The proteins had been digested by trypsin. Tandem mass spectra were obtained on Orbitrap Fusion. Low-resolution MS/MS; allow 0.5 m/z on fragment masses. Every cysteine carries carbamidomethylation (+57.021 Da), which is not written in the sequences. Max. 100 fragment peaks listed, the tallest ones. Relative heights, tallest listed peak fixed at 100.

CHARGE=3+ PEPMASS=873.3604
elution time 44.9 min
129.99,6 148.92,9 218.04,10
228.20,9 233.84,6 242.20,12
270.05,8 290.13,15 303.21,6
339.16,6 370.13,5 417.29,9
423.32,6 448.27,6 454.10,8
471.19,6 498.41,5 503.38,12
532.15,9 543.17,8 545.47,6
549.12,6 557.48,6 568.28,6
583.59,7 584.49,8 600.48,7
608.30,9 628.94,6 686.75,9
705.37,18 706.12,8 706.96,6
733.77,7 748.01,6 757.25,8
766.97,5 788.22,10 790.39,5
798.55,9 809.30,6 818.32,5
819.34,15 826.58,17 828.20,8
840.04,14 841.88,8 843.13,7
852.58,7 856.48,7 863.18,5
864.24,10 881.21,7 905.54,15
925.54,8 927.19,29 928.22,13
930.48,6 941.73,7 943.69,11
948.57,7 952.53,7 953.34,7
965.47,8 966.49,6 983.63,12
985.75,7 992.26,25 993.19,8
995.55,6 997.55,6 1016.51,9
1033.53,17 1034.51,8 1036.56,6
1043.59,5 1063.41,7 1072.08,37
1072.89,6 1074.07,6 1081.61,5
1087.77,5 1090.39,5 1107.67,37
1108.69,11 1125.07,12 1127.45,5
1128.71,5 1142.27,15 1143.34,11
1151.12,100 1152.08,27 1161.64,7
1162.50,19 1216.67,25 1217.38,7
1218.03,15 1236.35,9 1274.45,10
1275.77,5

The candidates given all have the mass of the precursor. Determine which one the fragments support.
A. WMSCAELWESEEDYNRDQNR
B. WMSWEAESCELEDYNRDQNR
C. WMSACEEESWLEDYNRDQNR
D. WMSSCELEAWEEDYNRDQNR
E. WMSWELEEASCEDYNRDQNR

It's C: WMSACEEESWLEDYNRDQNR. b and y ions that find a matching peak: 9 for A, 7 for B, 12 for C, 10 for D and 8 for E.

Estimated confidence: confident, 99%
Peak labels: 1151.12 y18²⁺, 1072.08 y16²⁺, 1107.67 y17²⁺, 992.26 y15²⁺, 1216.67 y19²⁺, 705.37 b11²⁺, 290.13 a2, 798.55 y12²⁺, 608.30 a5, 417.29 y3, 532.15 y4, 965.47 y7, 966.49 y7 M+1, 863.18 y13²⁺